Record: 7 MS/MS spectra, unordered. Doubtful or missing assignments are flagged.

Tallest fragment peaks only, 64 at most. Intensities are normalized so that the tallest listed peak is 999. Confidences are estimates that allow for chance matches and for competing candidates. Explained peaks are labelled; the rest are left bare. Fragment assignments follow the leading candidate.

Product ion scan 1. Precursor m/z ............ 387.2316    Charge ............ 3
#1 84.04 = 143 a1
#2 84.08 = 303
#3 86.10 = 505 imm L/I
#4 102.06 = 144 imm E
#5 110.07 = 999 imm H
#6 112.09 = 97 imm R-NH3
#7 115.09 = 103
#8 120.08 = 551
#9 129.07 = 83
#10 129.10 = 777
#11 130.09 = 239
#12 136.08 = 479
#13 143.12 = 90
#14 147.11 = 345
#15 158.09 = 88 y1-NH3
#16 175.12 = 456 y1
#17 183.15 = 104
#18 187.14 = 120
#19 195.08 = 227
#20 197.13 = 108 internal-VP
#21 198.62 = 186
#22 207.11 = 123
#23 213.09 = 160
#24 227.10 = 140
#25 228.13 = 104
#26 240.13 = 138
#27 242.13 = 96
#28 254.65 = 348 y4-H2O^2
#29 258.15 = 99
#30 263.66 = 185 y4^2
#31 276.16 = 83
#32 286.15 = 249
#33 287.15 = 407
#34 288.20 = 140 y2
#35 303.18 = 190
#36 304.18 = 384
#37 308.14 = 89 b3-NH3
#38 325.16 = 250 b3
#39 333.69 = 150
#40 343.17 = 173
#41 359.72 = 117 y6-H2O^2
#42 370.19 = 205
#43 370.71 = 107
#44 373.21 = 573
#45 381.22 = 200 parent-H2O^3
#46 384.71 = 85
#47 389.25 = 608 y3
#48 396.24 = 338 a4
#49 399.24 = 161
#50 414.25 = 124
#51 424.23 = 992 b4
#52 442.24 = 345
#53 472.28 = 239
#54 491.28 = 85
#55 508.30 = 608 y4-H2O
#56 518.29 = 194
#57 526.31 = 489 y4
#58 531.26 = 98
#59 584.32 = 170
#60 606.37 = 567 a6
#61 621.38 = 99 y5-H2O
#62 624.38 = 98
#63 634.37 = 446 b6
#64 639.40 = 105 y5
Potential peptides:
- (pyro)-EGRVPLHTLR, 0.90
Measured neutral mass: 1158.673 Da

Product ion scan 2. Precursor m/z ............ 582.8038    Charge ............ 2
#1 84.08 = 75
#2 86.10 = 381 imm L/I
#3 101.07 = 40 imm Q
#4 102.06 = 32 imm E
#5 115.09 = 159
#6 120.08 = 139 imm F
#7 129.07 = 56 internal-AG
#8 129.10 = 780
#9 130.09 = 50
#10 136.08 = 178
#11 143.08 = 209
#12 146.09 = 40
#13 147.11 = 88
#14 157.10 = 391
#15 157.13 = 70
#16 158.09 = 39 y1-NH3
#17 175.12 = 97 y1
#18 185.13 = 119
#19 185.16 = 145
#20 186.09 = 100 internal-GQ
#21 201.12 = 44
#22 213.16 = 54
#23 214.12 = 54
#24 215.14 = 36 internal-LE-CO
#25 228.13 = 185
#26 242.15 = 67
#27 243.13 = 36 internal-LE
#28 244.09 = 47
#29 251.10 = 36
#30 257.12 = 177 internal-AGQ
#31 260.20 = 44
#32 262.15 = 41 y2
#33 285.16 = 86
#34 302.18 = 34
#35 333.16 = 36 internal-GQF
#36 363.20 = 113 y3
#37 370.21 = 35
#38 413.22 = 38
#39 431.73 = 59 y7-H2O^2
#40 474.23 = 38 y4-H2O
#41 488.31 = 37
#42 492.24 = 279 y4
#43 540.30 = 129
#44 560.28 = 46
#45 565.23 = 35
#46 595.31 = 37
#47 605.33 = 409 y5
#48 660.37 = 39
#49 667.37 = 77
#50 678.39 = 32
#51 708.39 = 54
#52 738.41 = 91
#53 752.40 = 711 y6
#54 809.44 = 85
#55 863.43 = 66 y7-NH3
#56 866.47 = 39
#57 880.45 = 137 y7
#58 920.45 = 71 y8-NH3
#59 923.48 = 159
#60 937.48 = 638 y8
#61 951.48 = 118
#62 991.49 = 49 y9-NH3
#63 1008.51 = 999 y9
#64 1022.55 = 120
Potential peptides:
- (ac)-IAGQFLETSR selected as M+1, 0.90
Measured neutral mass: 1163.593 Da (M+1 peak)

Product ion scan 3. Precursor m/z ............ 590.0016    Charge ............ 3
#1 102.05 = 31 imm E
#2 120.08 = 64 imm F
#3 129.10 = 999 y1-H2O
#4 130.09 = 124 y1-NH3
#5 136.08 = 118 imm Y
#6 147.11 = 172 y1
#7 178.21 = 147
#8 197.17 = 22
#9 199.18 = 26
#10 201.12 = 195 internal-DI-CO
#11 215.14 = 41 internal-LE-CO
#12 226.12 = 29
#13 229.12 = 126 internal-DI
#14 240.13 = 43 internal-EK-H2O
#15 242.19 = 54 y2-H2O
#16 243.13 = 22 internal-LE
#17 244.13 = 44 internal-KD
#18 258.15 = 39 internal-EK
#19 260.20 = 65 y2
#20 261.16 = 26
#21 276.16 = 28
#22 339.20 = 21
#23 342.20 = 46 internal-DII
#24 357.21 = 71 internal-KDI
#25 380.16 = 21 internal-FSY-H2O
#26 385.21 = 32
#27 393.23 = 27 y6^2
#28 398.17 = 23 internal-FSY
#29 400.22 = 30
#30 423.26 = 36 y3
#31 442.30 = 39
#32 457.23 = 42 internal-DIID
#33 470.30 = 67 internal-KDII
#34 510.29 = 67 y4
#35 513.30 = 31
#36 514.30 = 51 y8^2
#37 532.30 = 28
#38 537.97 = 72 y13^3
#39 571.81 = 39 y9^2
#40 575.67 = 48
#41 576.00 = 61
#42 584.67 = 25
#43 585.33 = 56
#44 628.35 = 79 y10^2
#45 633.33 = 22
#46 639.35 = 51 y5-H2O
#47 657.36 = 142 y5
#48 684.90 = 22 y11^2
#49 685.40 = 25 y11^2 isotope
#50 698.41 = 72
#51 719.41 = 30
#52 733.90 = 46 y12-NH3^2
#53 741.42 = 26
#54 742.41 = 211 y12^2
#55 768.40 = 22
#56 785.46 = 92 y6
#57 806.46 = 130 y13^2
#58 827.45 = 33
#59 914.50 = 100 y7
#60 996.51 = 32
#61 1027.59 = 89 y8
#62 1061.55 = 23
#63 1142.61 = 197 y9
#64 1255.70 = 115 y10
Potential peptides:
- (ac)-IKDIIDLEKFSYIK selected as M+1, 0.99
Measured neutral mass: 1766.983 Da (M+1 peak)

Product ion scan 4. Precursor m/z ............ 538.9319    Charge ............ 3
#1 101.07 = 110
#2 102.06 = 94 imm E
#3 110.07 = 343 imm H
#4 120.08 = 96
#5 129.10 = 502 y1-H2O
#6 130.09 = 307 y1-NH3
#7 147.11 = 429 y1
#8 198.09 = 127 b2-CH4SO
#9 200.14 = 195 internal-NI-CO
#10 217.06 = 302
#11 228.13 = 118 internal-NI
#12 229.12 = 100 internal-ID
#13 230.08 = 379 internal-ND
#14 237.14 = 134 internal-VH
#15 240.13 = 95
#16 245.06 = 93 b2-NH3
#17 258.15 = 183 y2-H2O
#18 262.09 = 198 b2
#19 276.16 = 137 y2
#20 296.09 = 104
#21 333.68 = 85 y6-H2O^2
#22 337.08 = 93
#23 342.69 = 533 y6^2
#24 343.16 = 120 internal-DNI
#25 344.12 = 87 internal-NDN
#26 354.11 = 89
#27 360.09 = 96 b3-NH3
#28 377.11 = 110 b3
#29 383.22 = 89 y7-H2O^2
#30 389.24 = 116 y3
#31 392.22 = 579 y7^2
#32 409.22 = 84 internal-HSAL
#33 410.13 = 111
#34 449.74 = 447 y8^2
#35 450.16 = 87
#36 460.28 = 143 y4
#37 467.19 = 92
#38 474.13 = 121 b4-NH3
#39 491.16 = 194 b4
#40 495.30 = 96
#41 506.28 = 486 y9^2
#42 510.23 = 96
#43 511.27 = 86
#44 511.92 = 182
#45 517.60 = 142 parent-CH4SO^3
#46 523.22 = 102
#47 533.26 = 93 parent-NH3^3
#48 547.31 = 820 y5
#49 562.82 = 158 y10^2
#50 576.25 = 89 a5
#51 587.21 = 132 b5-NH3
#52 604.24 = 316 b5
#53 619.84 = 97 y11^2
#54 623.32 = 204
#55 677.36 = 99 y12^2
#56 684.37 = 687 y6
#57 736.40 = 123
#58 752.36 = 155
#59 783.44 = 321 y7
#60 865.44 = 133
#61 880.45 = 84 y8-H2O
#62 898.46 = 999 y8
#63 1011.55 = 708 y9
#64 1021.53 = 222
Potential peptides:
- M(ox)NDNIIDVHSALEK, 0.99
Measured neutral mass: 1613.774 Da

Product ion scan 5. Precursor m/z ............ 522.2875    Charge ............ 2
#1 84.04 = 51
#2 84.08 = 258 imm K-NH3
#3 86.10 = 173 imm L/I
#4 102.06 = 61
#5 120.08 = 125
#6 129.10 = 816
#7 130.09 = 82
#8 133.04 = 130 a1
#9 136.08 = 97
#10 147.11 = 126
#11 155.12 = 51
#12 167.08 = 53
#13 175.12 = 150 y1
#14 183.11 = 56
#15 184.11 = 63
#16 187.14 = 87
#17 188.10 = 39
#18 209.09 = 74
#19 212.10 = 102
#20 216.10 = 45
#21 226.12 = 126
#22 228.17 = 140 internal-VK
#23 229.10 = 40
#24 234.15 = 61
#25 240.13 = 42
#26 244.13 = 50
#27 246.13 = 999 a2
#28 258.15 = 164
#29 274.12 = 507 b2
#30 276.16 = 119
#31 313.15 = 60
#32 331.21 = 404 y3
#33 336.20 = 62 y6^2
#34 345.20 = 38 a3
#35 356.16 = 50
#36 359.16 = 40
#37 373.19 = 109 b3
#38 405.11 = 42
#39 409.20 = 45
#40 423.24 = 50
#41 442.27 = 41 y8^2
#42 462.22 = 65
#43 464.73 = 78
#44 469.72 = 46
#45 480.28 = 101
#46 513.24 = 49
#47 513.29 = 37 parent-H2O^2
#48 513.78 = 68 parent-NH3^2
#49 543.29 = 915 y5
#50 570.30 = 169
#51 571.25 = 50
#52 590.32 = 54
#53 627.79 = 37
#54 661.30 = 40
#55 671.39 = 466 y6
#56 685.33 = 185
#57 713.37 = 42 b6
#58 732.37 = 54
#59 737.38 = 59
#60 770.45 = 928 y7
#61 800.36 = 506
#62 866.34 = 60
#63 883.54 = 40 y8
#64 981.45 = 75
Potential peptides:
- C(cam)IVKPDGVR, 0.99
Measured neutral mass: 1042.560 Da

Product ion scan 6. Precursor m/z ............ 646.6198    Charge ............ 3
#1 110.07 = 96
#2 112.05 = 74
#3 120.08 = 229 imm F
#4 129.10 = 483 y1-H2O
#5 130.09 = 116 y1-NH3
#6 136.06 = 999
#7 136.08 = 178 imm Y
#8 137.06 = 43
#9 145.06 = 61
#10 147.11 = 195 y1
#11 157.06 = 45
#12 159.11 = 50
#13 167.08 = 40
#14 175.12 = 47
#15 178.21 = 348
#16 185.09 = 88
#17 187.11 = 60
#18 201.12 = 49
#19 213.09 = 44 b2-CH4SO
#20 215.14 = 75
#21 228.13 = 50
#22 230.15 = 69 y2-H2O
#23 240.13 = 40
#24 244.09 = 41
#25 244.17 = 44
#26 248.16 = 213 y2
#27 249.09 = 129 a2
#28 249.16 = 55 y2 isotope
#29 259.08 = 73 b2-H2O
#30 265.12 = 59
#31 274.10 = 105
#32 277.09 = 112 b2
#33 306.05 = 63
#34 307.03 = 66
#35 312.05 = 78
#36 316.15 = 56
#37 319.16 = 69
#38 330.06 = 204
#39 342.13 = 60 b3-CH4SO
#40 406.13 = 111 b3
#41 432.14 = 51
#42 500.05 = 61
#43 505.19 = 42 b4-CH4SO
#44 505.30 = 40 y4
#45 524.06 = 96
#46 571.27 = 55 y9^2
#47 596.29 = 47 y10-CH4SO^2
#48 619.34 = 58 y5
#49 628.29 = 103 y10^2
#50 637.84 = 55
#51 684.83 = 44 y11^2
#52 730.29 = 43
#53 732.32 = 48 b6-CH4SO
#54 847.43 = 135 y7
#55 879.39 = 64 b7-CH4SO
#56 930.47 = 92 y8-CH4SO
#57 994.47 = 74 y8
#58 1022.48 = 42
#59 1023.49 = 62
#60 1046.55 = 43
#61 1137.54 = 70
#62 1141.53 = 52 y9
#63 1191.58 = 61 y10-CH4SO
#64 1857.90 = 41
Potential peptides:
- M(ox)EEYLNFM(ox)NNNKETK selected as M+1, 0.99
Measured neutral mass: 1936.838 Da (M+1 peak)

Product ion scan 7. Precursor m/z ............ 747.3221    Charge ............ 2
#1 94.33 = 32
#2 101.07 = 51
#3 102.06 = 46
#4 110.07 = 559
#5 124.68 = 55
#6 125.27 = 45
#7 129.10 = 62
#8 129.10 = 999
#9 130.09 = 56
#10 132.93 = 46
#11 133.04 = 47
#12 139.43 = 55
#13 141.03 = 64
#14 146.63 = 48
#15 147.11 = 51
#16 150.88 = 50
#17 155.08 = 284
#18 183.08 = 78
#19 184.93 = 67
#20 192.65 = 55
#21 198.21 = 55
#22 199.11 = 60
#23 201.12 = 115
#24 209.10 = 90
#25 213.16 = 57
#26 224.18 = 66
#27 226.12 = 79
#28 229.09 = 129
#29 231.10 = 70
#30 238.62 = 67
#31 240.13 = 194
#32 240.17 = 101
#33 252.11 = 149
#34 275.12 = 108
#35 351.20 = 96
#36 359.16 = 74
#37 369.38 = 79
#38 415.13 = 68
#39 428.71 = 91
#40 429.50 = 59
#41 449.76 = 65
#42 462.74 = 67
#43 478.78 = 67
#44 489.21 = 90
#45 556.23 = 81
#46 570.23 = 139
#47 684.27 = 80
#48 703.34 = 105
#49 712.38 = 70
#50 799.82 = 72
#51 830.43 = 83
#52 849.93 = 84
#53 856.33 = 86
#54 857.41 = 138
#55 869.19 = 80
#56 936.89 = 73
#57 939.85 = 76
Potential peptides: not identified
Measured neutral mass: 1492.630 Da

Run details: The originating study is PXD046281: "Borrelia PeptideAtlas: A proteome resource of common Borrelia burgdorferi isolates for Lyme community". Organism(s): Borreliella burgdorferi. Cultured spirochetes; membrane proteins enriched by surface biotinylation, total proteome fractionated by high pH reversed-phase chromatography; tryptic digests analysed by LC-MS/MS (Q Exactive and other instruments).